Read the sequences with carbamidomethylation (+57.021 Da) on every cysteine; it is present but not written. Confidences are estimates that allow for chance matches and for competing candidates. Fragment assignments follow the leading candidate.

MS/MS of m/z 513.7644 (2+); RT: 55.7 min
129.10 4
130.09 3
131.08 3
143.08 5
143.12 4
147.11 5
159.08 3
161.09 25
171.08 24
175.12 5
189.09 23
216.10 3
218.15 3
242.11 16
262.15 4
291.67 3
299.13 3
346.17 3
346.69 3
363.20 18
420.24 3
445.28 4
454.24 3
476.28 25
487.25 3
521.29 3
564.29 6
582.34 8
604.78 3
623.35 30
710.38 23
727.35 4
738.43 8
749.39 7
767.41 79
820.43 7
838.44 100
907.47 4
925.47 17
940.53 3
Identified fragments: 175.12 y1 +R; 262.15 y2 +S; 363.20 y3 +T; 476.28 y4 +I; 623.35 y5 +F; 710.38 y6 +S; 767.41 y7 +G; 838.44 y8 +A; 925.47 y9 +S; 189.09 b2 +TS; 346.17 y3-17; 346.69 y6-18^2+; 749.39 y7-18; 820.43 y8-18; 907.47 y9-18; 171.08 b2-18; 242.11 b3-18; 299.13 b4-18; 161.09 a2; 131.08 int(SA-28); 159.08 int(SA); 216.10 int(SAG)
Sequence: TSAGSFITSR
Posterior probability: 99%
Other candidates: nothing close
Molecular formula: C43H71N13O16
Monoisotopic mass: 1025.5142 Da
Backbone bonds with an ion: 9 of 9
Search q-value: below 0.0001
Measured neutral mass: 1025.514 Da

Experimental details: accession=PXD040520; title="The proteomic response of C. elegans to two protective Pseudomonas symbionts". The sample was prepared from Caenorhabditis elegans. The study asks how two protective Pseudomonas isolates from the natural C. elegans microbiota change the host proteome. Wild-type worms were raised on peptone-free medium plates with lawns of P. lurida MYb11, P. fluorescens MYb115 or the control E. coli OP50, and were harvested as young adults, with four biological replicates per diet. The sample: material: whole body; genotype: wild type; treatment: Escherichia coli OP50 (control); time: 12 h post L4 (young adult); medium: peptone-free medium plates. Enzyme: trypsin. Instrument = Orbitrap Fusion Lumos; fragmentation = HCD.